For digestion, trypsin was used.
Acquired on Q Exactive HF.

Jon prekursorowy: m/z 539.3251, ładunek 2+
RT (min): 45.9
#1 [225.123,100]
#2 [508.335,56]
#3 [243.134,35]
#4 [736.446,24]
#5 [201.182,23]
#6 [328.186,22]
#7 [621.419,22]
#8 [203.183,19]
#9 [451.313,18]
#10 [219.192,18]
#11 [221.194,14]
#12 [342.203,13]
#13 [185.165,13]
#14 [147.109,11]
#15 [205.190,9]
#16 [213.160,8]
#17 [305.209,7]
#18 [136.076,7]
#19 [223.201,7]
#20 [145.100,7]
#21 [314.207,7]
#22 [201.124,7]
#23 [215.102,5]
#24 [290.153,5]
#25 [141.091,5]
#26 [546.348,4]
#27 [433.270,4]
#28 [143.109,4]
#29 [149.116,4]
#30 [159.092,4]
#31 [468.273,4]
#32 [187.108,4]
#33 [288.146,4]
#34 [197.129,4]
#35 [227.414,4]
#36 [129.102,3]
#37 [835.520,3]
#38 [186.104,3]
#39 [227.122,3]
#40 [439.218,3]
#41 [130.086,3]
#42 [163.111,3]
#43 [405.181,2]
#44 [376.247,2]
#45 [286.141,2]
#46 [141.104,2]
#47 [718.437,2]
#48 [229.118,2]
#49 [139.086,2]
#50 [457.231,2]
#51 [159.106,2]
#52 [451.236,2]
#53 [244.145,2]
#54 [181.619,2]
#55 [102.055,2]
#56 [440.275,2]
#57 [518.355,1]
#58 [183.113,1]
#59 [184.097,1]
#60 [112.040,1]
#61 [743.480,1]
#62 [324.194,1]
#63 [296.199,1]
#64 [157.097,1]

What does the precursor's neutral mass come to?
By the relation M = (m/z − 1.00728) × 2, M is 1076.636 Da.

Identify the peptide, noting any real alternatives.
[+42.0106]-SLVDLGK[+304.2054]
Estimated confidence: almost certain

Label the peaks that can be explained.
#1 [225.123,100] b2-H2O
#2 [508.335,56] y2
#3 [243.134,35] b2
#4 [736.446,24] y4
#5 [201.182,23] ?
#6 [328.186,22] int LVD
#7 [621.419,22] y3
#8 [203.183,19] ?
#9 [451.313,18] y1
#10 [219.192,18] ?
#11 [221.194,14] ?
#12 [342.203,13] b3
#13 [185.165,13] int LV-CO
#14 [147.109,11] ?
#15 [205.190,9] ?
#16 [213.160,8] int LV
#17 [305.209,7] whole tag
#18 [136.076,7] ?
#19 [223.201,7] ?
#20 [145.100,7] ?
#21 [314.207,7] a3
#22 [201.124,7] int DL-CO
#23 [215.102,5] int VD
#24 [290.153,5] ?
#25 [141.091,5] ?
#26 [546.348,4] ?
#27 [433.270,4] ?
#28 [143.109,4] ?
#29 [149.116,4] ?
#30 [159.092,4] ?
#31 [468.273,4] ?
#32 [187.108,4] int VD-CO
#33 [288.146,4] ?
#34 [197.129,4] ?
#35 [227.414,4] ?
#36 [129.102,3] ?
#37 [835.520,3] y5
#38 [186.104,3] ?
#39 [227.122,3] ?
#40 [439.218,3] b4-H2O
#41 [130.086,3] ?
#42 [163.111,3] ?
#43 [405.181,2] ?
#44 [376.247,2] ?
#45 [286.141,2] int DLG
#46 [141.104,2] ?
#47 [718.437,2] y4-H2O
#48 [229.118,2] int DL
#49 [139.086,2] ?
#50 [457.231,2] b4
#51 [159.106,2] ?
#52 [451.236,2] ?
#53 [244.145,2] ?
#54 [181.619,2] ?
#55 [102.055,2] a1
#56 [440.275,2] ?
#57 [518.355,1] ?
#58 [183.113,1] ?
#59 [184.097,1] ?
#60 [112.040,1] ?
#61 [743.480,1] ?
#62 [324.194,1] b3-H2O
#63 [296.199,1] ?
#64 [157.097,1] ?

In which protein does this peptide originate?
GA binding protein transcription factor subunit beta 2 (GABPB2, A0A8C2NEM4), residues 2 to 8 (other genes whose proteins hold it: 2).